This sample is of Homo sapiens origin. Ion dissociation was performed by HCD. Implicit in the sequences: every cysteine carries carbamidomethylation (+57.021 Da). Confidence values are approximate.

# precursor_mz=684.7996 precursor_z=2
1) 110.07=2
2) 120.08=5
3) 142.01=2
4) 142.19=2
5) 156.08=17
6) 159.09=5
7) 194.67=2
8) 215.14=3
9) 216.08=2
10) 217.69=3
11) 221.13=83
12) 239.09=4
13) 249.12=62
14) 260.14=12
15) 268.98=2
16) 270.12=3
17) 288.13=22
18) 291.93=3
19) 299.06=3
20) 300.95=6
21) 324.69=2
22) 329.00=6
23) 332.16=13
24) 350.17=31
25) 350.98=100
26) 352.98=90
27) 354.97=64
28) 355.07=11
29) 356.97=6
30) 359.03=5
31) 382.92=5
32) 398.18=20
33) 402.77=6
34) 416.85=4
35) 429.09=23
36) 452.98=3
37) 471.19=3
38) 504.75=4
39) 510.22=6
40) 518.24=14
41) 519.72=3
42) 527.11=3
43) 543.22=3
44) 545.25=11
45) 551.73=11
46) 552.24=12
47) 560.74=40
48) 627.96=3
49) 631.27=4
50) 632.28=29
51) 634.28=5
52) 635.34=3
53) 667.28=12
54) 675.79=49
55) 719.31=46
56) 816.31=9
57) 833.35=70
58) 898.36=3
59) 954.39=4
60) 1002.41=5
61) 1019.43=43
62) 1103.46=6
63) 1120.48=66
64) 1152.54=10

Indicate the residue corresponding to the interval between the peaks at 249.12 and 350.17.
A residue mass of 101.05, that of threonine (T), matches the observed gap of 101.05.

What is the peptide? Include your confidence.
1. TFTWNSSFNQH (very high, 99%)

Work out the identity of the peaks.
156.08: y1
398.18: y3
545.25: y4
632.28: y5
719.31: y6
833.35: y7
1019.43: y8
510.22: y8++
1120.48: y9
560.74: y9++
634.28: y10++
249.12: b2
350.17: b3
1002.41: y8-NH3
1103.46: y9-NH3
551.73: y9-H2O++
552.24: y9-NH3++
332.16: b3-H2O
518.24: b4-H2O
954.39: b8-NH3
221.13: a2
675.79: p-H2O++
260.14: TW-CO internal
270.12: TW-H2O internal
288.13: TW internal
110.07: immonium H
120.08: immonium F
159.09: immonium W

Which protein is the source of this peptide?
Zinc finger protein 684 (ZNF684, Q5T5D7), residues 251 to 261.

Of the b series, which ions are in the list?
b2 and b3.

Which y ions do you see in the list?
y1, y3, y4, y5, y6, y7, y8, y9 and y10.

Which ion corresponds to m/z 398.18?
Identity of m/z 398.18: y3 - the last 3 residues (NQH), charge 1+.